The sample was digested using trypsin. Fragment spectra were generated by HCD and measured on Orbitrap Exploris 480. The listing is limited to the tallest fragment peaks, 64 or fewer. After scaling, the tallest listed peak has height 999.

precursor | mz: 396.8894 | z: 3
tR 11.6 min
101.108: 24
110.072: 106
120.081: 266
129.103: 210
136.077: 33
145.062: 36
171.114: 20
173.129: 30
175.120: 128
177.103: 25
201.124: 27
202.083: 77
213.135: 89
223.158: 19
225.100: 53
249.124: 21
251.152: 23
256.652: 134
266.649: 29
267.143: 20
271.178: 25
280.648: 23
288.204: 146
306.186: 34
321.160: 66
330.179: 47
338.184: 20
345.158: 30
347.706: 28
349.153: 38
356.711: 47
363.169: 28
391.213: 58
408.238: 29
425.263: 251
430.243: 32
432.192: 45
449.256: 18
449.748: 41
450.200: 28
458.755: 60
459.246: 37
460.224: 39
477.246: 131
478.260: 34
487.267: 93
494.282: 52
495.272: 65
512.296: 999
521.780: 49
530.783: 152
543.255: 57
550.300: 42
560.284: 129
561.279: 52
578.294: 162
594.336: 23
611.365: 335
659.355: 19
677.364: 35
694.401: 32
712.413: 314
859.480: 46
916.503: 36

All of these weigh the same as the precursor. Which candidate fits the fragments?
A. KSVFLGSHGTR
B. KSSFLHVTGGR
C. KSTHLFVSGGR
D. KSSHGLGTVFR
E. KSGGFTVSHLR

Answer: E (KSGGFTVSHLR). Tally of matched b and y ions: 3 for A, 3 for B, 3 for C, 4 for D and 20 for E.

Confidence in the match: 99%
Ion assignments: y4 512.296; y5 611.365; y6 712.413; imm. F 120.081; y3 425.263; b6 578.294; y10++ 530.783; y2 288.204; y4++ 256.652; b5 477.246; b6-H2O 560.284; y1 175.120; imm. H 110.072; y9++ 487.267; y3++ 213.135; SGG internal 202.083; y4-NH3 495.272; y8++ 458.755; precursor-NH3+++ 391.213; SH internal 225.100; y4-H2O 494.282; y10-H2O++ 521.780; b4 330.179; y6++ 356.711; y7 859.480; a6 550.300; y8-H2O++ 449.748; b5-NH3 460.224; SGGF internal 349.153; y8 916.503; SG internal 145.062; b7 677.364; y5++ 306.186; y9-H2O++ 478.260; y7++ 430.243; y6-H2O 694.401; TV-CO internal 173.129; y3-NH3 408.238; y6-H2O++ 347.706; GGFT internal 363.169; TV internal 201.124; y2-NH3 271.178; a1 101.108; b6-H2O++ 280.648; HL internal 251.152; y5-NH3 594.336; FT internal 249.124; SHL internal 338.184; HL-CO internal 223.158; b7-H2O 659.355; a5 449.256